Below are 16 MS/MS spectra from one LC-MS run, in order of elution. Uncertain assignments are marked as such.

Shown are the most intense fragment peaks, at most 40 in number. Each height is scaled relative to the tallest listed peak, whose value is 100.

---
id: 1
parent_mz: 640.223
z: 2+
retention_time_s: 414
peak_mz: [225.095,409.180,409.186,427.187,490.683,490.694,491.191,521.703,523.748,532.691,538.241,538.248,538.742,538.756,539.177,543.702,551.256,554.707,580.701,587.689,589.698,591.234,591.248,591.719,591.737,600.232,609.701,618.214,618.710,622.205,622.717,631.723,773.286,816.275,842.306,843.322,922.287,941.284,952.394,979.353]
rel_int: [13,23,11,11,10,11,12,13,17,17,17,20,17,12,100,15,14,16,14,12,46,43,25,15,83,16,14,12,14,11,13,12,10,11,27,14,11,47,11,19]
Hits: {"TTHS(+79.97)PY(+79.97)EER": "99%"}
Chemical formula: C47H72N14O24P2
Fragment matches: [(539.177, "y7(2+)"), (589.698, "y8(2+)"), (591.234, "prec-H3PO4(2+)"), (842.306, "y6-H3PO4"), (409.180, "b4-H3PO4"), (979.353, "y7-H3PO4"), (580.701, "y8-H2O(2+)"), (922.287, "y6-H2O"), (773.286, "y5")]

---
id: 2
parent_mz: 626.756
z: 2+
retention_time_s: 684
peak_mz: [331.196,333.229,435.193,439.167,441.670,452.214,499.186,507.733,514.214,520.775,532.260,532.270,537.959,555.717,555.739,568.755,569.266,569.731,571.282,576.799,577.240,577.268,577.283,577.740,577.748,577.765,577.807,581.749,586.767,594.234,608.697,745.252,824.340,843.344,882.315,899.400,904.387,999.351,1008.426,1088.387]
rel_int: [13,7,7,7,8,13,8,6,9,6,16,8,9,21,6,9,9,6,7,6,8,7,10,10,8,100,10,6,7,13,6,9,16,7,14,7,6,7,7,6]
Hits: {"AALDHSC(+57.02)S(+79.97)PSK": "85%", "AALDHS(+79.97)C(+57.02)SPSK": "10%"}
Chemical formula: C47H78N15O21PS
Fragment matches for the leading candidate: [(577.765, "prec-H3PO4(2+)"), (555.717, "y9(2+)"), (824.340, "b8-H3PO4"), (882.315, "y7"), (331.196, "y3"), (745.252, "y6"), (441.670, "y7(2+)"), (1008.426, "b10-H3PO4"), (577.268, "b6-H2O"), (1088.387, "b10-H2O")]

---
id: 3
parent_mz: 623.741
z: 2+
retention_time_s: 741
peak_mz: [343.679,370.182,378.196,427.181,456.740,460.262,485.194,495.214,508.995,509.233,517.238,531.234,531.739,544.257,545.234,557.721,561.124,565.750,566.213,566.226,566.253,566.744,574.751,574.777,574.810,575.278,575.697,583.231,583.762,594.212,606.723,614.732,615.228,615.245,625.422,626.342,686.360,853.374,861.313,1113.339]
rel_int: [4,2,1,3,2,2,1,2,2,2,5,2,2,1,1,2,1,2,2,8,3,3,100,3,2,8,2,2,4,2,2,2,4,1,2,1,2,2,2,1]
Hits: {"DYDS(+79.97)PERER": "85%"}
Chemical formula: C47H72N15O23P
Fragment matches: [(574.751, "prec-H3PO4(2+)"), (566.226, "y8(2+)"), (517.238, "y8-H3PO4(2+)"), (615.228, "prec-NH3(2+)"), (343.679, "y5(2+)"), (427.181, "y6(2+)"), (614.732, "prec-H2O(2+)"), (460.262, "y3"), (686.360, "y5"), (378.196, "y6-H3PO4(2+)"), (561.124, "b4")]

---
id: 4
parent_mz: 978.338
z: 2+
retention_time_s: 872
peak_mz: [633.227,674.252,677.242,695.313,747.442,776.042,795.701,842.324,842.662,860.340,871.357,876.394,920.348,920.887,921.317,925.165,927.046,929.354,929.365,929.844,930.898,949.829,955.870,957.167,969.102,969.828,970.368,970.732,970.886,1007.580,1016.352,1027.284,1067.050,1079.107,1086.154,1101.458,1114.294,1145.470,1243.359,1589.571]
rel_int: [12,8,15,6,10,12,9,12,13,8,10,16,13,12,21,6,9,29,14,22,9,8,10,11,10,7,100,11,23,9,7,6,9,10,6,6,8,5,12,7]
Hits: {"GGHSSVSTESESSS(+79.97)FHS(+79.97)S": "35%", "GGHSSVSTESESS(+79.97)SFHS(+79.97)S": "25%", "GGHSSVSTESESSS(+79.97)FHSS(+79.97)": "5%", "GGHSSVSTESESS(+79.97)SFHSS(+79.97)": "5%"}
Fragment matches for the leading candidate: [(929.354, "prec-H3PO4(2+)"), (921.317, "y16(2+)"), (842.324, "b16(2+)"), (1243.359, "y10"), (949.829, "y17(2+)"), (969.828, "prec-NH3(2+)"), (695.313, "b8-H2O"), (1027.284, "y8"), (1145.470, "b12")]

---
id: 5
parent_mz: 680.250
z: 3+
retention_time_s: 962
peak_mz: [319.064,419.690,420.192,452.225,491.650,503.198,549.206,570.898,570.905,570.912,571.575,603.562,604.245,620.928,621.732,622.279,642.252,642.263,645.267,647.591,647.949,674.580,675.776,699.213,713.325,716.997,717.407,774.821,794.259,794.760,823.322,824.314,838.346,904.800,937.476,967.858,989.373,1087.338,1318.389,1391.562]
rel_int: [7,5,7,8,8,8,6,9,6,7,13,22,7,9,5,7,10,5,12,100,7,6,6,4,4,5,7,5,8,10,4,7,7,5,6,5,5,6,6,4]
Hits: {"DDYPSRGY(+79.97)S(+79.97)DRDGYGR": "25%", "DDYPS(+79.97)RGYS(+79.97)DRDGYGR": "20%", "DDY(+79.97)PSRGYS(+79.97)DRDGYGR": "15%", "DDY(+79.97)PSRGY(+79.97)SDRDGYGR": "15%"}
Fragment matches for the leading candidate: [(647.591, "prec-H3PO4(3+)"), (603.562, "y14(3+)"), (794.760, "b12(2+) isotope"), (452.225, "y4"), (503.198, "y8(2+)"), (794.259, "b12(2+)"), (674.580, "prec-NH3(3+)"), (549.206, "y13(3+)"), (419.690, "y7(2+)"), (823.322, "y13(2+)")]

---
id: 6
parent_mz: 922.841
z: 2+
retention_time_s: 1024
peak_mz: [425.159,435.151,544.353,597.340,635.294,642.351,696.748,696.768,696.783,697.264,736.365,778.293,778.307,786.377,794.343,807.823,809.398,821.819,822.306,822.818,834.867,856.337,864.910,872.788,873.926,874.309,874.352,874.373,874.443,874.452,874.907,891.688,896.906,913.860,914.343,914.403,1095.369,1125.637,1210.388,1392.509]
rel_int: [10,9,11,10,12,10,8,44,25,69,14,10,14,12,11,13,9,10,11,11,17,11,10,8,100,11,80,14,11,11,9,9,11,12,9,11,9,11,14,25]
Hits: {"DSSYPY(+79.97)SQSDQSMNR": "75%", "DSSYPYSQS(+79.97)DQSMNR": "10%"}
Fragment matches for the leading candidate: [(697.264, "y11(2+) isotope"), (696.768, "y11(2+)"), (1392.509, "y11"), (1210.388, "b10"), (635.294, "y5"), (856.337, "y14-H2O(2+)"), (778.293, "y12(2+)"), (821.819, "y13(2+)"), (1095.369, "b9"), (435.151, "b4-H2O"), (914.343, "prec-NH3(2+)")]

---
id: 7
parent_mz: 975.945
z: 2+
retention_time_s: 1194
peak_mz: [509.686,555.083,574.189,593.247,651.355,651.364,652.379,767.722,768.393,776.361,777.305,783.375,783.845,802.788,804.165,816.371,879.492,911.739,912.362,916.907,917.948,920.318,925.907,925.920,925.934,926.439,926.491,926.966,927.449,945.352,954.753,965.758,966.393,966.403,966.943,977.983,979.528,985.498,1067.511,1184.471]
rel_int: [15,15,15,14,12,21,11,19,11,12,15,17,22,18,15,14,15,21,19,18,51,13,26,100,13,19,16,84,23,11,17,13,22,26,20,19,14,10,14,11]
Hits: {"AGLGSPERPPKTS(+79.97)PGS(+79.97)PR": "50%", "AGLGSPERPPKT(+79.97)SPGS(+79.97)PR": "5%"}
Fragment matches for the leading candidate: [(926.966, "prec-H3PO4(2+)"), (966.943, "prec-H2O(2+)"), (593.247, "y5"), (768.393, "b8")]

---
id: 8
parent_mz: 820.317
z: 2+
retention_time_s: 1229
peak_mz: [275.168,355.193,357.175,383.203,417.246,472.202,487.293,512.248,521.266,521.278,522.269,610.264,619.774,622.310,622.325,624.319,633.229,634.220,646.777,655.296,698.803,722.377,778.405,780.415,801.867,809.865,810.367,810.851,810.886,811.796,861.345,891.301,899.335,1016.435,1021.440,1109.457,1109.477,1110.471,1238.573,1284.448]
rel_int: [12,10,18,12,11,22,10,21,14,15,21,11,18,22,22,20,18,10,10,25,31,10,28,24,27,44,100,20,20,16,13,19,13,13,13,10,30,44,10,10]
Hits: {"NEIDNYEEDY(+79.97)QK": "90%"}
Chemical formula: C66H95N16O31P
Fragment matches: [(472.202, "b4"), (891.301, "y6"), (633.229, "y4"), (357.175, "b3"), (811.796, "prec-NH3(2+)"), (275.168, "y2")]

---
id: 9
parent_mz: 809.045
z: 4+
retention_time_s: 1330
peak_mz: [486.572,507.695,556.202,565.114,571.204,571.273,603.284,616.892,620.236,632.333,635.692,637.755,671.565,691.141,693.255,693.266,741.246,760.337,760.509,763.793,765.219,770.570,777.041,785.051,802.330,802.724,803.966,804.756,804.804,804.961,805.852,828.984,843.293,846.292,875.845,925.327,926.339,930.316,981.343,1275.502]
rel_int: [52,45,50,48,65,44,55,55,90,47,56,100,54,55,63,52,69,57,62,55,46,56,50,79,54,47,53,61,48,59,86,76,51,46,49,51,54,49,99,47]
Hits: {"DDDHGLMEESQQY(+79.97)C(+57.02)GSSEEDHGNQGNSK": "55%"}
Fragment matches: [(620.236, "b11-H2O(2+)"), (616.892, "y16(3+)"), (693.266, "b12(2+)"), (556.202, "b10-H2O(2+)"), (804.804, "prec-NH3(4+)")]

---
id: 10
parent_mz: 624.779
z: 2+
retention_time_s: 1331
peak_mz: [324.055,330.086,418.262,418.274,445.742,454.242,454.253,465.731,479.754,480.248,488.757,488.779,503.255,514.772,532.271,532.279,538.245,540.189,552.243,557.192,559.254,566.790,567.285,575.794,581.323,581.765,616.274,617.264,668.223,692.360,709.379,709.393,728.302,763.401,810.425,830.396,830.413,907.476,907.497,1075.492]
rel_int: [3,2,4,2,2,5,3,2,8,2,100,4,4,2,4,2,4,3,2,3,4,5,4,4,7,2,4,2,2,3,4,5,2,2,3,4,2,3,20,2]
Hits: {"SSS(+79.97)PTQYGLTK": "90%", "SS(+79.97)SPTQYGLTK": "5%"}
Chemical formula: C50H82N13O22P
Fragment matches for the leading candidate: [(488.757, "y9-H3PO4(2+)"), (907.497, "y8"), (581.323, "y5"), (709.393, "y6"), (418.262, "y4"), (532.271, "y10-H3PO4(2+)"), (616.274, "prec-NH3(2+)"), (575.794, "prec-H3PO4(2+)"), (324.055, "b3-H2O"), (454.253, "y8(2+)"), (810.425, "y7"), (692.360, "y6-NH3"), (668.223, "b6")]

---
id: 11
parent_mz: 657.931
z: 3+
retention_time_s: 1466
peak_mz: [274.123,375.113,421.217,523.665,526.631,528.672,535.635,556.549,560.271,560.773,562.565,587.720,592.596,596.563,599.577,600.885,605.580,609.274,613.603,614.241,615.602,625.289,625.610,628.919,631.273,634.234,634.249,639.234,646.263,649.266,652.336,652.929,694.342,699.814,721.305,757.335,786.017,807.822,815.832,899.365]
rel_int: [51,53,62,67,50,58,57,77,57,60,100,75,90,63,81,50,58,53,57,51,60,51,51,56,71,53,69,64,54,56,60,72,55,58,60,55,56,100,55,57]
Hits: {"ASENGHY(+79.97)ELEHLST(+79.97)PK": "35%", "ASENGHY(+79.97)ELEHLS(+79.97)TPK": "15%", "AS(+79.97)ENGHY(+79.97)ELEHLSTPK": "5%"}
Fragment matches for the leading candidate: [(815.832, "b14-H3PO4(2+)"), (625.289, "y5")]

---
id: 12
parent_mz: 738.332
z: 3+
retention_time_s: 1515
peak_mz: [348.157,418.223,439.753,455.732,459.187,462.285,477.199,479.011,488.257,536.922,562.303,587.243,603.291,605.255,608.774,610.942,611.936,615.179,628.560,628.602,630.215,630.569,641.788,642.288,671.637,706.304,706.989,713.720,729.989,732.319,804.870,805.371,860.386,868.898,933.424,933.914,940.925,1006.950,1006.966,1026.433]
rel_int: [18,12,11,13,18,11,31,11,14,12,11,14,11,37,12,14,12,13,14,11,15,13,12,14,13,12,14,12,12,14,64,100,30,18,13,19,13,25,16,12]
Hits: {"EAFEQPQTSST(+79.97)PPRDLDSK": "35%", "EAFEQPQTSSTPPRDLDS(+79.97)K": "25%", "EAFEQPQTSS(+79.97)TPPRDLDSK": "15%", "EAFEQPQTS(+79.97)STPPRDLDSK": "10%"}
Fragment matches for the leading candidate: [(805.371, "y14(2+) isotope"), (804.870, "y14(2+)"), (605.255, "b5"), (477.199, "b4"), (860.386, "y15-NH3(2+)"), (1006.950, "y17(2+)"), (868.898, "y15(2+)"), (459.187, "b4-H2O"), (348.157, "b3"), (642.288, "y11(2+) isotope"), (587.243, "b5-H2O"), (732.319, "prec-H2O(3+)"), (933.424, "y16(2+)"), (455.732, "y8-NH3(2+)"), (671.637, "y17(3+)"), (641.788, "y11(2+)")]

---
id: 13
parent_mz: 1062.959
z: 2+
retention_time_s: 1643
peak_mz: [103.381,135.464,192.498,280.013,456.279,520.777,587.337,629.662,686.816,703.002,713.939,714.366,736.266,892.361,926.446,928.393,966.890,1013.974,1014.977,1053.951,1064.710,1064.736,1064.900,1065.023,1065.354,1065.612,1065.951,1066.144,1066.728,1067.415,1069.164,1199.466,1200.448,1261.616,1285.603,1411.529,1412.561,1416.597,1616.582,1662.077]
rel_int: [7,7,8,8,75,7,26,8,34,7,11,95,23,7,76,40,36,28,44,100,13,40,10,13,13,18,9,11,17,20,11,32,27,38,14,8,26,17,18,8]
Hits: {"KLDVEEPDSANSSFY(+79.97)STR": "75%", "KLDVEEPDSANSSFYS(+79.97)TR": "10%"}
Fragment matches for the leading candidate: [(1053.951, "prec-H2O(2+)"), (714.366, "b6"), (926.446, "b8"), (456.279, "b4"), (966.890, "b17-H2O(2+)"), (686.816, "b13(2+)"), (1199.466, "y10"), (1013.974, "prec-H3PO4(2+)"), (736.266, "y5-NH3"), (1285.603, "b12"), (1411.529, "y12")]

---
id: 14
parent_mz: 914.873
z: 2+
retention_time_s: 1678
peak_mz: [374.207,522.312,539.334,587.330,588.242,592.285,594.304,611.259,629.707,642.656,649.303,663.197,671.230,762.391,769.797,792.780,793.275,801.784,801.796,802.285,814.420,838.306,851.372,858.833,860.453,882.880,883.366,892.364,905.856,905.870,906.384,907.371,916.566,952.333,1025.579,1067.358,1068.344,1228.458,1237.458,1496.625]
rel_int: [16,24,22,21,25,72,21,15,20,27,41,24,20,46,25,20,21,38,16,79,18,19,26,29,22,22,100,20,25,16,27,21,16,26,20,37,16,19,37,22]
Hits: {"LLM(+15.99)M(+15.99)AGIDDC(+57.02)Y(+79.97)TSAR": "80%", "LLM(+15.99)M(+15.99)AGIDDC(+57.02)YTS(+79.97)AR": "5%"}
Fragment matches for the leading candidate: [(592.285, "b5"), (762.391, "b7"), (649.303, "b6"), (801.784, "y13(2+)"), (1067.358, "y8"), (1237.458, "y10"), (952.333, "y7"), (793.275, "y13-NH3(2+)"), (792.780, "y13-H2O(2+)"), (374.207, "b3"), (905.870, "prec-H2O(2+)")]

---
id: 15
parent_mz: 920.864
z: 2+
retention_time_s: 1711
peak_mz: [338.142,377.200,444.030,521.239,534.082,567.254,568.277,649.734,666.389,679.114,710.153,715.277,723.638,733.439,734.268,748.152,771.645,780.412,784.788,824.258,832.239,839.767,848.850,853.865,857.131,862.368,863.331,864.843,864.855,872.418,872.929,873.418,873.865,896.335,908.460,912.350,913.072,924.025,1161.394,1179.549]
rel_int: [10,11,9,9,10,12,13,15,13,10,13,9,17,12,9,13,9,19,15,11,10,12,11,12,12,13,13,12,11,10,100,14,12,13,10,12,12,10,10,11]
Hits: {"HAEASAIVEY(+79.97)AY(+79.97)NDK": "90%"}
Chemical formula: C74H111N19O32P2
Fragment matches: [(912.350, "prec-NH3(2+)"), (567.254, "b6"), (338.142, "b3"), (908.460, "b9"), (1161.394, "y8")]

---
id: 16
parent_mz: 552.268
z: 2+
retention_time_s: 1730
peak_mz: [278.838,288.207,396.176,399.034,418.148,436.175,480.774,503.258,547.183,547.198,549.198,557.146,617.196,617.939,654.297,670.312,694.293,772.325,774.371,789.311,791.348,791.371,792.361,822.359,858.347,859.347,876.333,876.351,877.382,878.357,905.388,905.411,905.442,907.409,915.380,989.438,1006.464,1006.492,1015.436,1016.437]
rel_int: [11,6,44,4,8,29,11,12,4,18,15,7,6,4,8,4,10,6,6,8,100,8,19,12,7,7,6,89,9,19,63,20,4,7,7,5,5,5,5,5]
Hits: {"VVNPYY(+79.97)LR": "50%", "VVNPY(+79.97)YLR": "50%"}
Fragment matches for the leading candidate: [(791.348, "y5"), (905.388, "y6"), (396.176, "y5(2+)"), (694.293, "y4")]

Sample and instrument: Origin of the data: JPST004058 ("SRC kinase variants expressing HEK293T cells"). The sample comes from Homo sapiens. The proteins were cleaved with trypsin.